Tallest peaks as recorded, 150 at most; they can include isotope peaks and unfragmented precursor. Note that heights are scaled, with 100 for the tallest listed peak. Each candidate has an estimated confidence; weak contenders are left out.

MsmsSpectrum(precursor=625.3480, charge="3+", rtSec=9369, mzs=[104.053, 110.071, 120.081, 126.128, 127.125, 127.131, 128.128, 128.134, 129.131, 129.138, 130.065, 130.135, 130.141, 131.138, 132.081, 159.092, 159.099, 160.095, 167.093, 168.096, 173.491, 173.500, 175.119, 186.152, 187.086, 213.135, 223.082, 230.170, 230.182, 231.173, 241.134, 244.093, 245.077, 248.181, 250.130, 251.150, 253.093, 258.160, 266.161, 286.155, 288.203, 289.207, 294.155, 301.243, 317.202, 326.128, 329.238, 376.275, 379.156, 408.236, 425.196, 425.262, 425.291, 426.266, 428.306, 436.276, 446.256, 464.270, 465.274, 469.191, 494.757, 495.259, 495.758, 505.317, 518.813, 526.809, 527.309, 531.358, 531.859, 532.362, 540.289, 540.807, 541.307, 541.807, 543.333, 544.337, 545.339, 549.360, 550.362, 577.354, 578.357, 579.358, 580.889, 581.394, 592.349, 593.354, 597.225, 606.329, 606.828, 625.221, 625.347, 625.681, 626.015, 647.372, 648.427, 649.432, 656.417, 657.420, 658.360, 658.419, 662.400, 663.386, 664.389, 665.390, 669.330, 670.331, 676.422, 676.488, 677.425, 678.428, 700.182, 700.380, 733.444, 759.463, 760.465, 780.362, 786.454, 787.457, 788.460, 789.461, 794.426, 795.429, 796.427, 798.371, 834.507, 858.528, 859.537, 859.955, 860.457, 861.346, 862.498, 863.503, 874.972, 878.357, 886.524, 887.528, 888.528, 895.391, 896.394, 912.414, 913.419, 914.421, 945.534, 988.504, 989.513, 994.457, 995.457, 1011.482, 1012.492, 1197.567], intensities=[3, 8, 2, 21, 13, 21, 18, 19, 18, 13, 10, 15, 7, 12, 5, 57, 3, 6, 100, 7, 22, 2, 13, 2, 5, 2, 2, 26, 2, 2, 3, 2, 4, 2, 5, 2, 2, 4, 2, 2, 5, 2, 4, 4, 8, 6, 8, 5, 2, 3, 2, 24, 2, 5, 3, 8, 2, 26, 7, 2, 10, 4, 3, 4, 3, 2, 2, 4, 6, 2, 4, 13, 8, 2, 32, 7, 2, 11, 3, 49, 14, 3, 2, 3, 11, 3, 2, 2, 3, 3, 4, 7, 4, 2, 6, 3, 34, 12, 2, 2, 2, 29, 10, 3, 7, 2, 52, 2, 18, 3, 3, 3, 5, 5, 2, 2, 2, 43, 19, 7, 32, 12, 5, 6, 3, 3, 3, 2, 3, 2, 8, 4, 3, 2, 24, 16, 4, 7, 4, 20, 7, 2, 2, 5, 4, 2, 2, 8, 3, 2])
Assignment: (+229.16)-VVDLMVH(+57.02)MASK(+229.16)E
Probability: 0.90
Modified residues: a TMT 6/10/11-plex tag on the N-terminus, carbamidomethylation on H7 and a TMT 6/10/11-plex tag on K11 | Chemical formula: C76[13C]8H142N18[15N]2O23S2 | Calculated monoisotopic mass: 1873.0207 Da | Intensity explained: 46% | Bonds covered: 10 of 11 | Neutral mass: 1873.022 Da
Fragment assignments: 104.05 = imm(M); 110.07 = imm(H); 126.13 = reporter ion; 127.13 = reporter ion; 127.13 = reporter ion; 128.13 = reporter ion; 128.13 = reporter ion; 129.13 = reporter ion; 129.14 = reporter ion; 130.14 = reporter ion; 130.14 = reporter ion; 131.14 = reporter ion; 230.17 = tag ion; 231.17 = tag ion isotope; 301.24 = a1; 329.24 = b1; 425.20 = internal MVH(+57.02); 428.31 = b2; 494.76 = y6^2; 495.26 = y6^2 isotope; 495.76 = y6^2 2nd isotope; 505.32 = y2; 540.81 = b7^2; 541.31 = b7^2 isotope; 541.81 = b7^2 2nd isotope; 543.33 = b3; 544.34 = b3 isotope; 545.34 = b3 2nd isotope; 592.35 = y3; 593.35 = y3 isotope; 606.33 = b8^2; 625.35 = precursor^3; 625.68 = precursor^3 isotope; 626.02 = precursor^3 2nd isotope; 647.37 = internal MASK(+229.16); 656.42 = b4; 657.42 = b4 isotope; 658.42 = b4 2nd isotope; 663.39 = y4; 664.39 = y4 isotope; 665.39 = y4 2nd isotope; 759.46 = a5; 760.47 = a5 isotope; 787.46 = b5; 788.46 = b5 isotope; 789.46 = b5 2nd isotope; 794.43 = y5; 795.43 = y5 isotope; 796.43 = y5 2nd isotope; 858.53 = a6; 859.54 = a6 isotope; 886.52 = b6; 887.53 = b6 isotope; 888.53 = b6 2nd isotope; 988.50 = y6; 989.51 = y6 isotope

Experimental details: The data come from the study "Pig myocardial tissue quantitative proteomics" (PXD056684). The sample comes from Sus scrofa domesticus. Experimental condition: strain: Large White; material: myocardial tissue. Protein digestion was performed with trypsin. The fragmentation method was HCD, and the measurements were made on Orbitrap Fusion.